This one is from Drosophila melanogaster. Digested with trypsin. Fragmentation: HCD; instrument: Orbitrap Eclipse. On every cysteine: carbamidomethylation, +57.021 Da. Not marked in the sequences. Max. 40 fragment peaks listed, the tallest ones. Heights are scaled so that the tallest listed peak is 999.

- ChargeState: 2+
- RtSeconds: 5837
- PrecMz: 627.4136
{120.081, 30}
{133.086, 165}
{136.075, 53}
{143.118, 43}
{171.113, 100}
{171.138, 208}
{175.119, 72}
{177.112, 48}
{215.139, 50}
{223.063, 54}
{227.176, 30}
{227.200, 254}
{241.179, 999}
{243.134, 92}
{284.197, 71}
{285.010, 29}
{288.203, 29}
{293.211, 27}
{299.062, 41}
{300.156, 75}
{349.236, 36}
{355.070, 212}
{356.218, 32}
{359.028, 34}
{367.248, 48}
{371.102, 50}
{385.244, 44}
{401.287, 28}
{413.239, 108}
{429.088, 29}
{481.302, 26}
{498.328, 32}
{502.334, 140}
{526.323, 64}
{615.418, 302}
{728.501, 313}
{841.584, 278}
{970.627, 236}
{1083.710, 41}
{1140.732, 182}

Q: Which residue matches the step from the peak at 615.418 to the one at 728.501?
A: Delta = 113.083; match: leucine or isoleucine (L/I) (residue mass 113.084).

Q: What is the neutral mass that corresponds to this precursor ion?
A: 1252.813 Da; that is (m/z − 1.00728) times 2.

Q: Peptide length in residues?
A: It contains 11 residues.

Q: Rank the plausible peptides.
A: IGLELLLTILR
Certainty: almost certain
Lower-ranked matches: -

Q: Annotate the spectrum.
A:
143.118,a2
171.113,b2
175.119,y1
215.139,int. LT
227.176,int. LL
243.134,int. LE
284.197,b3
288.203,y2
300.156,int. GLE
356.218,int. LEL
385.244,a4
401.287,y3
413.239,b4
498.328,a5
502.334,y4
526.323,b5
615.418,y5
728.501,y6
841.584,y7
970.627,y8
1083.710,y9
1140.732,y10